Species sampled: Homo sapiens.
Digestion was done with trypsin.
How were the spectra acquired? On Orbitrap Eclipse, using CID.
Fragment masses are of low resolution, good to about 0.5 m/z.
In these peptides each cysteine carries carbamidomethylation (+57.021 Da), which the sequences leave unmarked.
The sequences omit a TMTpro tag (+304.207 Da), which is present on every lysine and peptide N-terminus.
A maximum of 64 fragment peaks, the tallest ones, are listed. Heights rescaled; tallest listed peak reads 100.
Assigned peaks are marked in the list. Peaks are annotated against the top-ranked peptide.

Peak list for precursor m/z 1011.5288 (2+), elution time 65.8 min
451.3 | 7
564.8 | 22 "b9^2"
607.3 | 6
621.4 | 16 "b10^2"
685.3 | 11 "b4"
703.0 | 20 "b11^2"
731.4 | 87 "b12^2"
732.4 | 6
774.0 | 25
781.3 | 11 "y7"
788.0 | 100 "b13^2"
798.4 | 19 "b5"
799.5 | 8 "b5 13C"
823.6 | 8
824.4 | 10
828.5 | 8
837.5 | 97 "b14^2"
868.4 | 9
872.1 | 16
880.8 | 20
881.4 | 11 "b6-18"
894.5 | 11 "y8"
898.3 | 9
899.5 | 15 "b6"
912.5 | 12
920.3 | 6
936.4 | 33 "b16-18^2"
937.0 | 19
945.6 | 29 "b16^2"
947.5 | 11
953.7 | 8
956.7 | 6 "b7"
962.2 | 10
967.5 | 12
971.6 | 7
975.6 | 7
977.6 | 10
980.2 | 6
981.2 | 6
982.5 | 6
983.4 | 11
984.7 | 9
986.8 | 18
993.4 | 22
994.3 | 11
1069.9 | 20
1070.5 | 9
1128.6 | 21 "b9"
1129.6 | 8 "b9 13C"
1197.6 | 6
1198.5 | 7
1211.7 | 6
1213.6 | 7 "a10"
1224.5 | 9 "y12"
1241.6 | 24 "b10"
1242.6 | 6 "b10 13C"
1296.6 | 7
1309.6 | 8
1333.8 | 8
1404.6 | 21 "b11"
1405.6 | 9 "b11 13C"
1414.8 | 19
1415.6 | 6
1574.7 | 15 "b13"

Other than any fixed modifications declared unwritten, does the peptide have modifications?
No reportable modification.

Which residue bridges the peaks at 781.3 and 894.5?
They sit 113.2 apart, and that matches leucine or isoleucine (L/I) (residue mass 113.1).

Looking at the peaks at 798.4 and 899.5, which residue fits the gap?
The step is 101.1; threonine (T) has residue mass 101.0 and matches it.

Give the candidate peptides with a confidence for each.
VGSHITGGDIYGIVSEN [0.99]